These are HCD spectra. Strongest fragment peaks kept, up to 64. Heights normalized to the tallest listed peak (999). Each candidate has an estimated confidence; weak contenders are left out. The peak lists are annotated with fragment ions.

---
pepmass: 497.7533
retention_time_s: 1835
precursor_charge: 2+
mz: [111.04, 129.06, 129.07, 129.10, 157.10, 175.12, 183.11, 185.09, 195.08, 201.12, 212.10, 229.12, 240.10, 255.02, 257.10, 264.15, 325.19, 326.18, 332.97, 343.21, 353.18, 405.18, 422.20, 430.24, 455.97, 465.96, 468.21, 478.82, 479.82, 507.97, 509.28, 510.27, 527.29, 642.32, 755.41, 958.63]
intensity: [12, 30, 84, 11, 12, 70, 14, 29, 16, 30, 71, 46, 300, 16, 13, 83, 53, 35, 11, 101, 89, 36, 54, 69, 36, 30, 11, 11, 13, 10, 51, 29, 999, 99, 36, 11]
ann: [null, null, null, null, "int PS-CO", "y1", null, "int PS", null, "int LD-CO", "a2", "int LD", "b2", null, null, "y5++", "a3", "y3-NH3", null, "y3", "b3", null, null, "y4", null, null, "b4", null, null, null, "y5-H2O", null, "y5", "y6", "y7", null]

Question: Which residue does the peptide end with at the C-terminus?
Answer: R (arginine).

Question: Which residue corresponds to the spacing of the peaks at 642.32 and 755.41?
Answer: Subtraction gives 113.09, which matches the residue mass of leucine or isoleucine (L/I) (113.08).

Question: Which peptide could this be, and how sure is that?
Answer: (pyro)-QQLDPSPAR (prob. 99%)

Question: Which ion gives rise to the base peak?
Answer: The ion observed at m/z 527.29 is y5. It represents the last 5 residues (PSPAR), charge 1+.

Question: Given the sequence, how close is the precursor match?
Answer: That is an error of +4.1 ppm, since the calculated m/z is 497.7513.